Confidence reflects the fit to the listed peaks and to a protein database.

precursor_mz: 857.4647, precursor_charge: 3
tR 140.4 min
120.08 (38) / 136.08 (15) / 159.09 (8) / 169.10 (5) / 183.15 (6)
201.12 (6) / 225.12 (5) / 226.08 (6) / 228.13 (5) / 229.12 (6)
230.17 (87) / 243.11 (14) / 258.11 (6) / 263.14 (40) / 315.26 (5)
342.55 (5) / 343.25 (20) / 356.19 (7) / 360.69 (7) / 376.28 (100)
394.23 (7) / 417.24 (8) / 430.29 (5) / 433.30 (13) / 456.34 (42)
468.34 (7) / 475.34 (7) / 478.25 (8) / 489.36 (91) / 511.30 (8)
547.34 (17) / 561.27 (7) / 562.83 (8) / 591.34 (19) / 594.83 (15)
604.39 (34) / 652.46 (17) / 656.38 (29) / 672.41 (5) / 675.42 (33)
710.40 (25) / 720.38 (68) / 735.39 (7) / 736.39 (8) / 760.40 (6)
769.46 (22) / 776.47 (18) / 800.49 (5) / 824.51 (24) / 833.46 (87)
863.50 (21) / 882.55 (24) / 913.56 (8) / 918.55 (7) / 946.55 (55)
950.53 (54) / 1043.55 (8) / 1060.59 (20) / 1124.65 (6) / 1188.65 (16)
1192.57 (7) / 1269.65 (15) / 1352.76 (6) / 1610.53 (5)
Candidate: [+229.1629]-TM[+15.9949]LELLNQLDGFSSTADIK[+229.1629] (confidence 0.99)
Formula: C107[13C]8H190N24[15N]2O37S
Mass error: +0.3 ppm
From protein: 26S proteasome regulatory complex subunit p50 (Rpt5, Q9V3V6)
Location: 298-316
Explained peaks:
m/z 376.28: y1
m/z 489.36: y2
m/z 230.17: tag ion
m/z 833.46: b5
m/z 720.38: b4
m/z 946.55: b6
m/z 950.53: y7
m/z 120.08: Imm-F
m/z 604.39: y3
m/z 675.42: y4
m/z 656.38: b4-CH4SO
m/z 882.55: b6-CH4SO
m/z 769.46: b5-CH4SO
m/z 863.50: y6
m/z 1060.59: b7
m/z 591.34: b3
m/z 776.47: y5
m/z 1188.65: b8
m/z 1269.65: y10
m/z 243.11: int(NQ)
m/z 478.25: b2
m/z 356.19: int(LNQ)
m/z 918.55: a6
m/z 1124.65: b8-CH4SO
m/z 1352.76: b10-CH4SO
m/z 229.12: int(LD)
m/z 201.12: int(LD-CO)
m/z 228.13: int(LN)

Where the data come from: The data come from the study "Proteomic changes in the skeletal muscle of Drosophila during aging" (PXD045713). Sample origin: Drosophila melanogaster. The study asks how the skeletal muscle proteome of Drosophila changes with age, as part of work on the ubiquitin-conjugating enzyme UBE2D/eff in proteostasis. Thoraces from young (1-week) and old (8-week) male w1118 flies (5 biological replicates each) were TMT-labelled, pooled and fractionated, so every run holds all samples. Sample conditions: run type: fraction series; strain: w1118; material: thorax (skeletal muscle), male; mixed conditions: age 1 week and 8 weeks; fraction: 10. The protease here was trypsin. The measurements used Orbitrap Fusion as the mass spectrometer and HCD for fragmentation.